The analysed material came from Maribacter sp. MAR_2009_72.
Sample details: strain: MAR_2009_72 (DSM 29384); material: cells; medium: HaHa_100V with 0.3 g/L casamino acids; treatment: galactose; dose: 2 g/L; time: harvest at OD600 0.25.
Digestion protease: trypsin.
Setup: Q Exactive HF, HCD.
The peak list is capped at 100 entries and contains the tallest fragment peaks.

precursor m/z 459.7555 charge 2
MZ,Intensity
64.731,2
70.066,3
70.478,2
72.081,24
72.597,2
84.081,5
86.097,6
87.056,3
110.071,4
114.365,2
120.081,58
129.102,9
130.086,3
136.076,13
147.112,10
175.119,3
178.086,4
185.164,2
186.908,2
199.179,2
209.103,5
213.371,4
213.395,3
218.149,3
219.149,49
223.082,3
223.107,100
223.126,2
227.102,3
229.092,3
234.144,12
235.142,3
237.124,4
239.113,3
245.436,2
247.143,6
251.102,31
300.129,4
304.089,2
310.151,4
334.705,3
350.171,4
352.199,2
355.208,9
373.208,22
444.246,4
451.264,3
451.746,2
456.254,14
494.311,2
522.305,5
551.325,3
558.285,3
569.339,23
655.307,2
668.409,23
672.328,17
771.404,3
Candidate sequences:
- SYVLTHAK (confidence 0.99)
Modified residues: none | Molecular formula: C42H67N11O12 | Monoisotopic mass: 917.4971 Da | Error: -0.7 ppm | Order not shown by the fragments: S1-Y2
Matched peaks:
72.081	immonium V
84.081	immonium K-NH3
86.097	immonium L/I
110.071	immonium H
129.102	y1-H2O
130.086	y1-NH3
136.076	immonium Y
147.112	y1
209.103	internal HA
218.149	y2
223.107	a2
239.113	internal TH
251.102	b2
310.151	internal THA
334.705	y6(2+)
350.171	b3
352.199	internal LTH
355.208	y3
451.264	internal VLTH
456.254	y4
551.325	y5-H2O
569.339	y5
668.409	y6
Likely also present: FVNNAPEK [z=2] - b2 247.143, y3 373.208, y4 444.246, y5 558.285, y6 672.328